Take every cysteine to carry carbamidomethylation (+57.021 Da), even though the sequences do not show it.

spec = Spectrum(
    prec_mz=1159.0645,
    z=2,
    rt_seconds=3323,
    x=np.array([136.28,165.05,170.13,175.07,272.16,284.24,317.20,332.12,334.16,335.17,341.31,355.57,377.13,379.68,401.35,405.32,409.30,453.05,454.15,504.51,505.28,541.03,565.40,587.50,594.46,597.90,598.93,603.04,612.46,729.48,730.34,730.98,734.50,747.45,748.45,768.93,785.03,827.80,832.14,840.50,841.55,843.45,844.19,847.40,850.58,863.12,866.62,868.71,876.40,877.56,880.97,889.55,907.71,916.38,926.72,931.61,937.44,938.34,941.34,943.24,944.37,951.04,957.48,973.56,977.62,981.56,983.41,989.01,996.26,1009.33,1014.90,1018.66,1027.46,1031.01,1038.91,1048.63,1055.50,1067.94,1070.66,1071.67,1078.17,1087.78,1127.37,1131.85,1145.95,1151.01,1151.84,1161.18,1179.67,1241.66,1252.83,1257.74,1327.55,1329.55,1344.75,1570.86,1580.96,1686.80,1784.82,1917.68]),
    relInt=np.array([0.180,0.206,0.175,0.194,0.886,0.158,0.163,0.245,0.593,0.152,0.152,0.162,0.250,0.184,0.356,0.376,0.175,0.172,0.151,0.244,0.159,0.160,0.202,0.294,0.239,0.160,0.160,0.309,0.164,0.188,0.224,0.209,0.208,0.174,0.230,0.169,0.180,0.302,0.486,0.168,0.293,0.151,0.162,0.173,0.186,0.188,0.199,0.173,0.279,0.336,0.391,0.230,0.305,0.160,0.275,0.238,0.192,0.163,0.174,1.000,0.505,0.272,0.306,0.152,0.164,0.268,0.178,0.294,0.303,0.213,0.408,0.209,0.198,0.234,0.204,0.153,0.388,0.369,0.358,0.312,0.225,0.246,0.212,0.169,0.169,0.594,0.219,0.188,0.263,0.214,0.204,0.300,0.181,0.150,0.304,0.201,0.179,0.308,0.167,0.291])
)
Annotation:
175.07  y1 +R
272.16  y2 +P
401.35  y3 +E
587.50  y5 +AD
957.48  y8 +QNQ
1070.66  y9 +I
1327.55  y11 +AW
1570.86  y13 +EN
843.45  y14(2+) +D
907.71  y15(2+) +K
943.24  y16(2+) +A
334.16  b3 +YGL
504.51  b5 +VA
747.45  b7 +KD
876.40  b8 +E
729.48  b7-H2O
730.34  b7-NH3
973.56  b9-NH3
405.32  a4
1151.01  parent-NH3(2+)
Peptide call: YGLVAKDENAWIQNQADEPR [high, 99%]
Molecular formula: C101H153N29O34
Calculated monoisotopic mass: 2316.1135 Da
Error: +0.4 ppm
Share of listed intensity explained: 28%
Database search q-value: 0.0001

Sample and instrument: The sample analysed here came from Methylorubrum extorquens PA1. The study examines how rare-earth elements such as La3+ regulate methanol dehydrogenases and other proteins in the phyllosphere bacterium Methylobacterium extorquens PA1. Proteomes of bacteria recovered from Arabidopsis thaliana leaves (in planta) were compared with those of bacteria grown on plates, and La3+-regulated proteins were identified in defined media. Sample conditions: strain: PA1; material: bacterial cells; setting: in planta (Arabidopsis thaliana phyllosphere). The protein sample was treated with trypsin for digestion. Run on Orbitrap Fusion, fragmented with HCD. Expect fragment mass errors of up to 0.5 m/z.